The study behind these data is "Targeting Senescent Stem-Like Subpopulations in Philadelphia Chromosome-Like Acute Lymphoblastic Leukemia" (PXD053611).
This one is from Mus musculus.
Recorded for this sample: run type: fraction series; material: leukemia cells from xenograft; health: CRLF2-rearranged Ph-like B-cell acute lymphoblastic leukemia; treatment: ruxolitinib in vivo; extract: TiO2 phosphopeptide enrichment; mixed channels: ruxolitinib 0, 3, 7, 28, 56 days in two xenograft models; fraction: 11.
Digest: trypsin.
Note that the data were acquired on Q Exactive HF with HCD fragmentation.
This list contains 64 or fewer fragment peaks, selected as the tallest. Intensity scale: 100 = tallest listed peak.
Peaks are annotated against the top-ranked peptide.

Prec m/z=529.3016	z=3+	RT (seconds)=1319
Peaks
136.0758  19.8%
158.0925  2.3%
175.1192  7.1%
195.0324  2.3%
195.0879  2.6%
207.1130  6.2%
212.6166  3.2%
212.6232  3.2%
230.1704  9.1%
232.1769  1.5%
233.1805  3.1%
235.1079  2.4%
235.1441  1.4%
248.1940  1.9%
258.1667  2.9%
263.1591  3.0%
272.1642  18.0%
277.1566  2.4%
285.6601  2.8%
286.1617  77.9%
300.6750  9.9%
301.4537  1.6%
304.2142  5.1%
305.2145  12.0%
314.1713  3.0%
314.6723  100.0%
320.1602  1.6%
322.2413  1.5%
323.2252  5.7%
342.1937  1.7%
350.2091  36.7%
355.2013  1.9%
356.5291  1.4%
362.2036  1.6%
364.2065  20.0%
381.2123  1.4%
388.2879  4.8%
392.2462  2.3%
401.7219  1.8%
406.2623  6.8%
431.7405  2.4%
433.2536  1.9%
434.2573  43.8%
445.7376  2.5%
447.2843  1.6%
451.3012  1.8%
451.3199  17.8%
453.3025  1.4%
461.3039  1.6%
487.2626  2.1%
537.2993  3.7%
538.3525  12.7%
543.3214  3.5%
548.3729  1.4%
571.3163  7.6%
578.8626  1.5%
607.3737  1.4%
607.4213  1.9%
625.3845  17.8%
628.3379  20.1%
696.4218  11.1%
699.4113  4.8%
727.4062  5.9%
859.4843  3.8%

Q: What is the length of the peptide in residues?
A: Residues: 9.

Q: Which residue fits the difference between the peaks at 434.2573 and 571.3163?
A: Gap of 137.0590 observed, consistent with residue mass 137.0589 for histidine (H).

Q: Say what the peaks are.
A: imm(Y) 136.0758, int. HG 195.0879, int. YA-CO 207.1130, int. YA 235.1079, b2-H2O++ 277.1566, b2++ 286.1617, intact tag 305.2145, b3++ 314.6723, int. GVY 320.1602, b4-H2O++ 355.2013, b4++ 364.2065, a1 406.2623, b1 434.2573, b5++ 445.7376, y1 451.3199, y2 538.3525, a2 543.3214, b2 571.3163, y3-H2O 607.3737, y3 625.3845, b3 628.3379, y4 696.4218, a4 699.4113, b4 727.4062, y5 859.4843

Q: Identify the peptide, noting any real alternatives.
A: {"(tmtpro)-EHGVYASSK(tmtpro)": 0.99}

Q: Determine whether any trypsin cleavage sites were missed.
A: There are none.